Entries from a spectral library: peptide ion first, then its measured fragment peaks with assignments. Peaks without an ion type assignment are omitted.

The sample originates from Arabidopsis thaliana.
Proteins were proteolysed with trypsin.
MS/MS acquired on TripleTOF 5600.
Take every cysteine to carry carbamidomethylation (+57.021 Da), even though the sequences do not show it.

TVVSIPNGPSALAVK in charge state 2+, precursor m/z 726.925
282.18	3	b3-H2O
300.19	6	b3
317.22	1	y3
369.21	23	b4-H2O
387.22	7	b4
430.30	1	y4
472.31	2	a5
477.28	3	y10 2+
482.30	13	b5-H2O
500.30	1	b5
685.42	3	y7
742.45	9	y8
856.48	2	y9
935.53	1	y10-H2O
936.52	5	y10-NH3
953.54	100	y10
1066.63	4	y11
1153.66	14	y12
1252.73	6	y13
Reliability: 99%

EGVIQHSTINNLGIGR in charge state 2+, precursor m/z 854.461
258.14	4	a3
286.14	24	b3
399.23	7	b4
402.25	8	y4
636.35	7	a6
646.83	2	y12-NH3 2+
664.34	12	b6
743.41	15	y7
845.44	33	prec-H2O 2+
856.50	24	y8
948.47	7	b9-NH3
957.54	28	y9
965.49	20	b9
1044.58	43	y10
1181.63	41	y11
1309.71	27	y12
1707.91	100	prec
Reliability: 99%